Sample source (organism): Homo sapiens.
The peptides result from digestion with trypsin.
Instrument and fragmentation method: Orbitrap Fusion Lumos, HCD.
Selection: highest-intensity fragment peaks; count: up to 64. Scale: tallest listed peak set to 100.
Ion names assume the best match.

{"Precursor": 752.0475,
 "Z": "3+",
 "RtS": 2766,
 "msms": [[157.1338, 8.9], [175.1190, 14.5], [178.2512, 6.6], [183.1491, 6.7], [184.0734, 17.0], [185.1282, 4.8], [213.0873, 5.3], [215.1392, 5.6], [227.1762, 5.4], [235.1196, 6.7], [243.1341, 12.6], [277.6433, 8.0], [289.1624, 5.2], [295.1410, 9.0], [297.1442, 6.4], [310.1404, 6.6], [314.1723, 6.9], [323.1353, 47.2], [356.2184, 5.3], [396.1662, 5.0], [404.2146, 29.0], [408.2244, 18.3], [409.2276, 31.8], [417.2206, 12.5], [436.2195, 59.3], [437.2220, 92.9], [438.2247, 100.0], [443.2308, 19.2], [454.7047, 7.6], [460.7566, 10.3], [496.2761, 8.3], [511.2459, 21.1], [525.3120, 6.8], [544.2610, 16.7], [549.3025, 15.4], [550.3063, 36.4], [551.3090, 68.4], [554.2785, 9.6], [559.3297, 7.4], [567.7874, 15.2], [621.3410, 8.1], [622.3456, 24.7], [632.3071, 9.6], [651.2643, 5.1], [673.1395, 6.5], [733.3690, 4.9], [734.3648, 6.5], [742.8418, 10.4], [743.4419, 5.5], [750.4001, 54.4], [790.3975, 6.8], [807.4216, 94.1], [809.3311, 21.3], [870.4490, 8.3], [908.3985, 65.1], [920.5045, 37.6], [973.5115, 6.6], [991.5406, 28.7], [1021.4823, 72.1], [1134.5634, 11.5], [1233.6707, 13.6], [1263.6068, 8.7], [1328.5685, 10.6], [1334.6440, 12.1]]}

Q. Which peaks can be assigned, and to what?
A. 175.1190 is y1+, 289.1624 is y2+, 417.2206 is y3+, 554.2785 is y4+, 277.6433 is y4++, 750.4001 is y6+, 807.4216 is y7+, 404.2146 is y7++, 920.5045 is y8+, 460.7566 is y8++, 991.5406 is y9+, 496.2761 is y9++, 1233.6707 is y11+, 310.1404 is b3+, 651.2643 is b6+, 809.3311 is b8+, 908.3985 is b9+, 1021.4823 is b10+, 1134.5634 is b11+, 1263.6068 is b12+, 1334.6440 is b13+, 733.3690 is y6-NH3+, 790.3975 is y7-NH3+, 157.1338 is int AI-CO, 185.1282 is int AI, 213.0873 is int PD, 215.1392 is int LE-CO, 227.1762 is int LL, 243.1341 is int LE, 314.1723 is int LEA, 356.2184 is int LLE

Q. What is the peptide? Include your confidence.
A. PPDPDESAVLLEAIGPVHQNR (0.90)

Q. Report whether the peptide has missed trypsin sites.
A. No missed cleavages.

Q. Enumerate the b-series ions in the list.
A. b3, b6, b8, b9, b10, b11, b12 and b13.